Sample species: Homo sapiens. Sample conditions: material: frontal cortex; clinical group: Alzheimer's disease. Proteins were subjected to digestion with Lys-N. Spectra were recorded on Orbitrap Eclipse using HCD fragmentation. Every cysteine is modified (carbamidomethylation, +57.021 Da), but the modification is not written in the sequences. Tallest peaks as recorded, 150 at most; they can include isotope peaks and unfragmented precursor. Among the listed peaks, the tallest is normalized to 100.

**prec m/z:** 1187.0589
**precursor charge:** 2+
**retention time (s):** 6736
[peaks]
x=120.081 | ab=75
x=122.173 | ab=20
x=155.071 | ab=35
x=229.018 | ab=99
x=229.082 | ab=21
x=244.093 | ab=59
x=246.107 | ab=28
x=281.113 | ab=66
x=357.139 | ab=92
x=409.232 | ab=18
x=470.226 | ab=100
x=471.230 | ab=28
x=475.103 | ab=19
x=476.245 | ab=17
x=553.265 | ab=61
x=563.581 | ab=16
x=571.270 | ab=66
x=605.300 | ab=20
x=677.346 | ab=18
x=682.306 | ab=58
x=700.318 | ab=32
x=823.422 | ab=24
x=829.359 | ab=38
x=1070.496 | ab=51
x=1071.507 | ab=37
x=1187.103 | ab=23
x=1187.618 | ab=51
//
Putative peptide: [Acetyl]-ADQLTEEQIAEFKEAFSLFD
Match confidence: probable
Competing matches: -
Modifications: acetylation on the N-terminus | Formula: C107H157N23O38 | Theoretical neutral mass: 2372.1060 Da | Intensity explained: 67% | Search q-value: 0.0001 | Protein match: Calmodulin-1 (CALM1, P0DP23) | Location: 2-21 | Species: Homo sapiens | Neutral mass: 2372.103 Da | Order taken from the database: A1-D2, Q8-I9, A10-L18, F19-D20
Peak labels:
y2	281.11
b2	229.08
b3	357.14
b4	470.23
b5	571.27
b6	700.32
b7	829.36
b9	1070.50
b5-18	553.27
b6-18	682.31
int DQ	244.09
immonium F	120.08
b4 M+1	471.23
b9 M+1	1071.51